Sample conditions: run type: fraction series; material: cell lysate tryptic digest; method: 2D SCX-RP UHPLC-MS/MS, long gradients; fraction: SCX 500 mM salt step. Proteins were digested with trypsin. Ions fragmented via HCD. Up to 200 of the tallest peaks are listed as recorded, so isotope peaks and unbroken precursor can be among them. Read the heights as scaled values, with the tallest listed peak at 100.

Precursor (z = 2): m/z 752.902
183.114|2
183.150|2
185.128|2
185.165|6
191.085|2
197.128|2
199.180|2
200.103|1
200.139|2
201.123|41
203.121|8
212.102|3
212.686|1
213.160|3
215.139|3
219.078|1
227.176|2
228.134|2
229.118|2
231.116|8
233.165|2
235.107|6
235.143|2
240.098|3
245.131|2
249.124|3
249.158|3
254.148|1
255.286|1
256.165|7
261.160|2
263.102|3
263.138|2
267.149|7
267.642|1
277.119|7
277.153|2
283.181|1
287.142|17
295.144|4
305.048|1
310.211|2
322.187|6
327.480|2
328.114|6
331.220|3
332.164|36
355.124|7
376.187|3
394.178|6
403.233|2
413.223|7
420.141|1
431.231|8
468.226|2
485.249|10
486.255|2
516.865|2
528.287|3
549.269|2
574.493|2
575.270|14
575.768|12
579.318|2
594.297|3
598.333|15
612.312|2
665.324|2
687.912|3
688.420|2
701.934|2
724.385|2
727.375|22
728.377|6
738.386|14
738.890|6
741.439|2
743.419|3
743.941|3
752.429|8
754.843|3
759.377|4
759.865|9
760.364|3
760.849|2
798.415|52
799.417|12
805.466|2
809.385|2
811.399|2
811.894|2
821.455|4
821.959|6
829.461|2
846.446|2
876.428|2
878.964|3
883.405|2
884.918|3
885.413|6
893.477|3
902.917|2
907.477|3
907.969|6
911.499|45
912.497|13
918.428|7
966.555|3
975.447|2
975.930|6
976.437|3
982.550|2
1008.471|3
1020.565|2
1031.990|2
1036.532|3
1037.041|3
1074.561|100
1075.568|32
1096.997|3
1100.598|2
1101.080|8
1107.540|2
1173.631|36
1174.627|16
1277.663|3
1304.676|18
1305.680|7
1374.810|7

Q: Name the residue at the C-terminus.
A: Arginine (R)

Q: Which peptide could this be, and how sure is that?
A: SLMVYIAEIYFR (confident, 99%)

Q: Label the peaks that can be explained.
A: 322.187 = y(2)+, 485.249 = y(3)+, 598.333 = y(4)+, 727.375 = y(5)+, 798.415 = y(6)+, 911.499 = y(7)+, 1074.561 = y(8)+, 1173.631 = y(9)+, 1304.676 = y(10)+, 201.123 = b(2)+, 332.164 = b(3)+, 431.231 = b(4)+, 594.297 = b(5)+, 468.226 = y(3)-NH3+, 893.477 = y(7)-H2O+, 183.114 = b(2)-H2O+, 413.223 = b(4)-H2O+, 185.128 = internal IA, 203.121 = internal MV-CO, 231.116 = internal MV, 235.143 = internal VY-CO, 245.131 = internal LM, 249.158 = internal YI-CO, 263.138 = internal VY, 277.153 = internal YI, 394.178 = internal MVY, 486.255 = y(3)+ isotope, 728.377 = y(5)+ isotope, 799.417 = y(6)+ isotope, 912.497 = y(7)+ isotope, 1075.568 = y(8)+ isotope, 1174.627 = y(9)+ isotope, 1305.680 = y(10)+ isotope

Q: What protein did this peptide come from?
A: Condensin-2 complex subunit G2 (NCAPG2, Q86XI2), residues 257 to 268.

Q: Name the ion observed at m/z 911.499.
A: The ion at m/z 911.499 is y(7)+, corresponding to the last 7 residues (IAEIYFR), charge 1+.